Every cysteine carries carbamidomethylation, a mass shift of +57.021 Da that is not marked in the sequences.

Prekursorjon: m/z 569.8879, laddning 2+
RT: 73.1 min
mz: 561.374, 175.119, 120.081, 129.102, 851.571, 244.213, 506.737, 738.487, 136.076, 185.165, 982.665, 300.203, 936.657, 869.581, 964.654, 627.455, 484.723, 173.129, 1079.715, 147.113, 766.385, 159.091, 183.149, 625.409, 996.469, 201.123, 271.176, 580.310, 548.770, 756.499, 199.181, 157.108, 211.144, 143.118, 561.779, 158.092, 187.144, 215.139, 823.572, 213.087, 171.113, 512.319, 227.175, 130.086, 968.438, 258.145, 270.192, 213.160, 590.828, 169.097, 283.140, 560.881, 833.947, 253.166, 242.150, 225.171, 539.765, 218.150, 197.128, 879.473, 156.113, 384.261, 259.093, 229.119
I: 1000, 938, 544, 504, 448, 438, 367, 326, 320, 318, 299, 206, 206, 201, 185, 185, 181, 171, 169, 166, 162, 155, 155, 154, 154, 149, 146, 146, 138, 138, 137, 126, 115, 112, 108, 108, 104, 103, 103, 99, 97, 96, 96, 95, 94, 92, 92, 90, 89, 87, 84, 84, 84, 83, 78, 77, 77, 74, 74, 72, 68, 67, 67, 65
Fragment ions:
561.37,p-NH3++
175.12,y1
851.57,b7
738.49,b6
982.67,y8
936.66,a8
869.58,y7
964.65,b8
627.46,y5
625.41,b5
271.18,y2-NH3
756.50,y6
157.11,y1-H2O
158.09,y1-NH3
823.57,a7
512.32,b4
270.19,b2
560.88,p-H2O++
253.17,b2-NH3
384.26,y3-NH3
Likeliest peptide: RLIELLLIR (99%)
Modifications: none | Elemental formula: C53H99N15O12 | Mass error: +1.3 ppm | Intensity explained: 42% | Cleavages seen: 8 of 8 | Protein: Actin-related protein 2 (EHI_111050, C4M5I6) | Location: 185-193 | Taxon: Entamoeba histolytica | Precursor neutral mass: 1137.761 Da | Stretches of unproven order: none

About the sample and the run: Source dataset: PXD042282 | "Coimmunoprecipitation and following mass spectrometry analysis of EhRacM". Sample organism: Entamoeba histolytica HM-1:IMSS. Sample details: strain: HM-1:IMSS; material: trophozoites; genotype: HA-EhRacM overexpression; treatment: DSP crosslinking; medium: BIS medium; extract: anti-HA co-immunoprecipitation eluate. Protein digestion was performed with trypsin. The experiment used Orbitrap Fusion Lumos as its mass spectrometer.